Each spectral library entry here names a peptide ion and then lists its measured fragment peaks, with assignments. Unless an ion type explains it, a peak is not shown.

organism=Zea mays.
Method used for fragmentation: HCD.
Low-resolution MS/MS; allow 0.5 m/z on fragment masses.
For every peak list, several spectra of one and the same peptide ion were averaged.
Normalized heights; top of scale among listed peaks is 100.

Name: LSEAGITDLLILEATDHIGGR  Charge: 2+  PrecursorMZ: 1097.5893
458.14	25.2% (b5+),
526.25	13.9% (y10-H2O++ or y10-NH3++),
539.24	84.0% (y5+),
553.25	15.2% (b6-H2O+),
571.29	20.6% (b6+),
755.28	19.9% (y7+),
787.36	30.1% (b8+),
882.44	26.6% (b9-H2O+),
900.38	20.9% (b9+),
933.17	11.7% (y18++),
955.39	59.4% (y9+),
1068.50	100.0% (y10+),
1069.46	42.4% (y10+ iso1),
1181.57	86.7% (y11+),
1182.52	47.9% (y11+ iso1),
1294.73	71.1% (y12+),
1295.68	27.3% (y12+ iso1),
1522.83	20.6% (y14+ or b15-H2O+)
Est. probability: 0.99

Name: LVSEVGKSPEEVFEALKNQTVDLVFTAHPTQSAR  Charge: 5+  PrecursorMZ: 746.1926
120.22	33.2% (imm F),
175.20	12.3% (y1+),
185.22	99.7% (a2+),
213.19	39.0% (b2+),
316.17	14.1% (y3-NH3+),
398.81	20.5% (y7++),
429.22	12.8% (b4+),
558.43	34.4% (y10++),
607.92	17.0% (y11++),
659.36	100.0% (y6+),
660.36	38.0% (y6+ iso1),
664.40	9.9% (y12++),
722.09	24.6% (y13++),
771.55	16.2% (y14++),
776.33	11.4% (y21+++),
796.46	36.1% (y7+),
797.43	14.2% (y7+ iso1),
825.35	29.8% (y22+++),
867.45	19.9% (y8+),
868.47	12.2% (y8+ iso1),
943.21	31.8% (y17++),
968.42	23.2% (y9+),
969.48	15.2% (y9+ iso1),
1005.81	34.8% (y27+++),
1043.52	9.1% (b19++),
1067.47	11.2% (y29+++),
1115.50	31.0% (y10+),
1116.48	24.9% (y10+ iso1),
1214.56	10.6% (y11+)
Est. probability: 0.99